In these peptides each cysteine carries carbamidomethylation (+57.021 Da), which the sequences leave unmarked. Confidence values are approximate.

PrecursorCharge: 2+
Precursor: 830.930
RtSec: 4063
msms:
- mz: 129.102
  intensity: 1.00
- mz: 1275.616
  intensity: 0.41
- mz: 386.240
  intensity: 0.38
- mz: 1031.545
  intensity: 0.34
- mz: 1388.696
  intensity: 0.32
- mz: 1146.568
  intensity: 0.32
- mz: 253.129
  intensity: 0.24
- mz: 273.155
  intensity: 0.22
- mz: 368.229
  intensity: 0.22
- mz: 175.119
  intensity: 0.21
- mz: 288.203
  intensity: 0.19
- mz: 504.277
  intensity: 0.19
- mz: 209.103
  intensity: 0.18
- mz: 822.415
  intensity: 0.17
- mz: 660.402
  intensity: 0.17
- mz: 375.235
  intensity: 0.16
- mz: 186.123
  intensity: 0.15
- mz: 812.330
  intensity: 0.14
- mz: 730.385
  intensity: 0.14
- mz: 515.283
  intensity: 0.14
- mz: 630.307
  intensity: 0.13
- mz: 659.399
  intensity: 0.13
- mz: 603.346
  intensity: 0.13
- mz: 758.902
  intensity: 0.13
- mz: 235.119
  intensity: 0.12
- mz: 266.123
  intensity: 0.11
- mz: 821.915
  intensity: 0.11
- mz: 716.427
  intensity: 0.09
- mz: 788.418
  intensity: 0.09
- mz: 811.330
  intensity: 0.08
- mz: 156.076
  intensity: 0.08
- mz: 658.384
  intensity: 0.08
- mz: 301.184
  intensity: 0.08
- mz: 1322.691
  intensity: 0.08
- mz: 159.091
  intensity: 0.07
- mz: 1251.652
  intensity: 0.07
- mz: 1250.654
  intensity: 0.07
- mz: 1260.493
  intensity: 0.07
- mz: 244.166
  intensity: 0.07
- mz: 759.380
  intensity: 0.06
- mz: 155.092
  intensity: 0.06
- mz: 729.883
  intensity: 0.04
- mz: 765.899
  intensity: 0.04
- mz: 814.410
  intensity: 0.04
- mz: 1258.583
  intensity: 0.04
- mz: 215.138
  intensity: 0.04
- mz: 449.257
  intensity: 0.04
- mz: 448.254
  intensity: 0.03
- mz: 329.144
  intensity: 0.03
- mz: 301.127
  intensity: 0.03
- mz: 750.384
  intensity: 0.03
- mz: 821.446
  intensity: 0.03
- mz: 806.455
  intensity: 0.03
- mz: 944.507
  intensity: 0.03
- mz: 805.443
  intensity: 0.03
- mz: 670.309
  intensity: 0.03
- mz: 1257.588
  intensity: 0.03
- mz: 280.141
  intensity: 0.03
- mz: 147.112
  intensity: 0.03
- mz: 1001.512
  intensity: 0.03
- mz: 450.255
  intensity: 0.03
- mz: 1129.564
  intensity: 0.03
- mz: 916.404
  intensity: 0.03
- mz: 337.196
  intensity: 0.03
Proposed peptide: SGKLEDSNNLVESLR
Certainty: confident
Monoisotopic mass: 1659.8428 Da
Intensity explained: 51%
Bonds covered: 12 of 14
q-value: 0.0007
Source protein: Myosin motor domain-containing protein (NEMVEDRAFT_v1g60683, A7RUF8)
Residues: 373-387
Protein's organism: Nematostella vectensis
Measured neutral mass: 1659.845 Da
Residues whose order the peaks leave open: S1-G2
Fragment ions:
175.12  y1
186.12  int GK
273.16  b3
288.20  y2
368.23  b4-18
375.24  y3
386.24  b4
504.28  y4
515.28  b5
603.35  y5
630.31  b6
716.43  y6
750.38  y13-17^2
758.90  y13^2
821.92  parent-18^2
822.42  parent-17^2
944.51  y8
1031.55  y9
1146.57  y10
1258.58  y11-17
1275.62  y11
1388.70  y12

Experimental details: Taxonomy: Nematostella vectensis. The proteins had been digested by trypsin. MS2 spectra: HCD, acquired on Q Exactive.